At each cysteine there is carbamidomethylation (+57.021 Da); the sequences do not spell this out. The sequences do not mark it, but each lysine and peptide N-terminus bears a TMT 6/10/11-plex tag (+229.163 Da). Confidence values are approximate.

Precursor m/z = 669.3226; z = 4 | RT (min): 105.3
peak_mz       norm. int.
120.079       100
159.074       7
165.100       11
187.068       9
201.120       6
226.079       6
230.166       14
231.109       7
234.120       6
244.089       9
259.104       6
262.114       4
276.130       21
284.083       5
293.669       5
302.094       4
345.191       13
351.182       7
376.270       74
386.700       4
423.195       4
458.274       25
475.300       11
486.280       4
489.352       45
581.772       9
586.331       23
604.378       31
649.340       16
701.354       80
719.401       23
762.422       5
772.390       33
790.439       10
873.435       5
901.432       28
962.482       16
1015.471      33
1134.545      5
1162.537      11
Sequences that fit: {"DLQDAENFFQFQGDADDLK": 0.99}
Molecular formula: C113[13C]8H178N26[15N]2O40
Calculated mass: 2673.2964 Da
Explained intensity: 86%
Backbone bonds with an ion: 14 of 18
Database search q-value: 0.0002
Source protein: Spectrin beta chain, erythrocytic (Sptb, P15508)
Observed mass: 2673.261 Da
Stretches of unproven order: F9-Q12, G13-D14
Marked peaks: 376.270 (y1), 489.352 (y2), 604.378 (y3), 719.401 (y4), 790.439 (y5), 962.482 (y7), 345.191 (b1), 458.274 (b2), 586.331 (b3), 701.354 (b4), 772.390 (b5), 901.432 (b6), 1015.471 (b7), 1162.537 (b8), 873.435 (a6), 1134.545 (a8), 159.074 (int. DA-CO), 187.068 (int. DA), 234.120 (int. NF-CO), 244.089 (int. QD), 262.114 (int. NF), 276.130 (int. FQ), 302.094 (int. DAD), 423.195 (int. FFQ), 120.079 (imm F), 230.166 (tag ion)

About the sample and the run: The sample was sourced from Mus musculus. Recorded for this sample: run type: fraction series; material: striatum; mixed conditions: vehicle + L-dopa and sitagliptin + L-dopa; fraction: fraction 11. The digestion used trypsin. The instrument was Orbitrap Exploris 240, and the fragmentation method was HCD.